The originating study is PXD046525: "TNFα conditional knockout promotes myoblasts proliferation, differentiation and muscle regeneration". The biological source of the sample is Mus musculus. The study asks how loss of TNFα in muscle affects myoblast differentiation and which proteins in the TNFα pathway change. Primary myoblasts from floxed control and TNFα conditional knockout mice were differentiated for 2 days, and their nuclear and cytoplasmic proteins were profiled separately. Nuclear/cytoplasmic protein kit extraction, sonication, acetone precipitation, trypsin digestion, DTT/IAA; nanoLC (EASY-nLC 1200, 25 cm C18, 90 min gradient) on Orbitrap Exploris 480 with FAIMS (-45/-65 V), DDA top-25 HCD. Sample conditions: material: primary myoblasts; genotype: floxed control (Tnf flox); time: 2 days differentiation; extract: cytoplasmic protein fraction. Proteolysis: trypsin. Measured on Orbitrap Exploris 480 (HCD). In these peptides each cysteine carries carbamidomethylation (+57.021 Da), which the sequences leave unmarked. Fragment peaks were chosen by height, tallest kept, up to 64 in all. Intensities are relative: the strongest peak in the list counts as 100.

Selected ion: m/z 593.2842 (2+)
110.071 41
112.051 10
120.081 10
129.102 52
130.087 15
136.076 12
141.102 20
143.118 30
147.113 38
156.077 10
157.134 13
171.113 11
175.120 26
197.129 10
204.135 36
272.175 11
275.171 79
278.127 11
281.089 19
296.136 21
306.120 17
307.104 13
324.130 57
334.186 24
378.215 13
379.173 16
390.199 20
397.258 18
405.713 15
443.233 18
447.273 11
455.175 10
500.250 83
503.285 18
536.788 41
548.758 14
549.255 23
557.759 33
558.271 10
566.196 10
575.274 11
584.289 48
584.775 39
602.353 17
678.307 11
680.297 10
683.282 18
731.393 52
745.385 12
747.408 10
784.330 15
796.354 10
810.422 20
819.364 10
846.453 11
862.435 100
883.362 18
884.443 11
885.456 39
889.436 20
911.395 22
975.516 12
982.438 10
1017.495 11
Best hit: AN(+0.98)HMEVLDAGK
Estimated probability: 0.98
Close rivals: none
PTMs: deamidation on N2 | Chemical formula: C49H80N14O18S | Calculated mass: 1184.5496 Da | Precursor mass error: +3.6 ppm | Share of listed intensity explained: 57% | Bond coverage: 10 of 10 | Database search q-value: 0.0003 | Source protein: Purine nucleoside phosphorylase (Pnp, P23492) | Species: Mus musculus | Observed mass: 1184.554 Da | Residues whose order the peaks leave open: none
Explained peaks: 147.113 y(1) +K, 204.135 y(2) +G, 275.171 y(3) +A, 390.199 y(4) +D, 503.285 y(5) +L, 602.353 y(6) +V, 731.393 y(7) +E, 862.435 y(8) +M, 500.250 y(9)²⁺ +H, 557.759 y(10)²⁺ +N(+0.98), 324.130 b(3) +AN(+0.98)H, 455.175 b(4) +M, 683.282 b(6) +EV, 911.395 b(8) +LD, 982.438 b(9) +A, 129.102 y(1)-H2O, 130.087 y(1)-NH3, 548.758 y(10)-H2O²⁺, 549.255 y(10)-NH3²⁺, 306.120 b(3)-H2O, 307.104 b(3)-NH3, 566.196 b(5)-H2O, 296.136 a(3), 584.775 prec-NH3²⁺, 110.071 H immonium